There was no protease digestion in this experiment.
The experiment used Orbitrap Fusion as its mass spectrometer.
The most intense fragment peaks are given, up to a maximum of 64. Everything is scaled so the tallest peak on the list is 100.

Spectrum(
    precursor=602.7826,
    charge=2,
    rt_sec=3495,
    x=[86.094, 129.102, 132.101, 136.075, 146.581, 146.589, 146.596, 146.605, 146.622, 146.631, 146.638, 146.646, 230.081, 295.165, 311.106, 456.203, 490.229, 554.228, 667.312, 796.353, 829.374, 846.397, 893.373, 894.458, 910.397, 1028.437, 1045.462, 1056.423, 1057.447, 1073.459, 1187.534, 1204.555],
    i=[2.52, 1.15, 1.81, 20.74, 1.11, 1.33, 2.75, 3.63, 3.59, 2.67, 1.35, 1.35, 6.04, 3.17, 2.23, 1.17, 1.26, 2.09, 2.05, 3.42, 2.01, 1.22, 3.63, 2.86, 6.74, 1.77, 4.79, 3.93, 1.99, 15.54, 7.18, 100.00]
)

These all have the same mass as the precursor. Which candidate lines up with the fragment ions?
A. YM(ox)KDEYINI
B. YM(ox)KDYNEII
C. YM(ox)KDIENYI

YM(ox)KDIENYI, candidate C.

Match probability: 99%
Peak annotations:
| m/z | ion |
|---|---|
| 132.101 | y1 |
| 136.075 | imm. Y |
| 295.165 | y2 |
| 311.106 | b2 |
| 490.229 | b4-CH4SO |
| 554.228 | b4 |
| 667.312 | b5 |
| 796.353 | b6 |
| 846.397 | b7-CH4SO |
| 893.373 | b7-NH3 |
| 894.458 | y7 |
| 910.397 | b7 |
| 1045.462 | a8 |
| 1073.459 | b8 |
| 1204.555 | prec |